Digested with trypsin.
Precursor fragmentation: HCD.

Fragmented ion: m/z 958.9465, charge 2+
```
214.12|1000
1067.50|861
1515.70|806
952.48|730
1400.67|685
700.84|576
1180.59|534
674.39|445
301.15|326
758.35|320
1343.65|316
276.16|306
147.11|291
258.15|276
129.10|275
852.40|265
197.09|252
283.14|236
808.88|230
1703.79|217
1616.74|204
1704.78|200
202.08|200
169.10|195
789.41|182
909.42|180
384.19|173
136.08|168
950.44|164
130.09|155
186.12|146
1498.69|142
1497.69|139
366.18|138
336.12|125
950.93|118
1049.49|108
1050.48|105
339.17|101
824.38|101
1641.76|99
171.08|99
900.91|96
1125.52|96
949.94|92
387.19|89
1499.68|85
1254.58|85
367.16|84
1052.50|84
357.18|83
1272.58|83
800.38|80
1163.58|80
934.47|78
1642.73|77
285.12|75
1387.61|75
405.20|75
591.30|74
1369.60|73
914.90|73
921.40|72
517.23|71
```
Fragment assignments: 147.11 = y1 +K, 276.16 = y2 +E, 405.20 = y3 +E, 674.39 = y5 +RL, 789.41 = y6 +D, 952.48 = y7 +Y, 1067.50 = y8 +D, 1180.59 = y9 +I, 1343.65 = y10 +Y, 1400.67 = y11 +G, 700.84 = y11^2, 1515.70 = y12 +N[Deamidated], 758.35 = y12^2, 1616.74 = y13 +T, 808.88 = y13^2, 1703.79 = y14 +S, 852.40 = y14^2, 909.42 = y15^2 +N, 214.12 = b2 +VN, 301.15 = b3 +S, 517.23 = b5 +TN[Deamidated], 1641.76 = b14, 129.10 = y1-18, 130.09 = y1-17, 258.15 = y2-18, 387.19 = y3-18, 934.47 = y7-18, 1049.49 = y8-18, 1050.48 = y8-17, 1497.69 = y12-18, 900.91 = y15-17^2, 197.09 = b2-17, 283.14 = b3-18, 384.19 = b4-18, 186.12 = a2, 949.94 = precursor-18^2, 950.44 = precursor-17^2, 202.08 = int NS, 336.12 = int N[Deamidated]GY, 136.08 = immonium Y, 1498.69 = y12-18 isotope
Assignment: VNSTN[Deamidated]GYIDYDRLEEK [secure]
Monoisotopic mass: 1915.8800 Da
Precursor error: -0.8 ppm
Cleavages seen: 14 of 15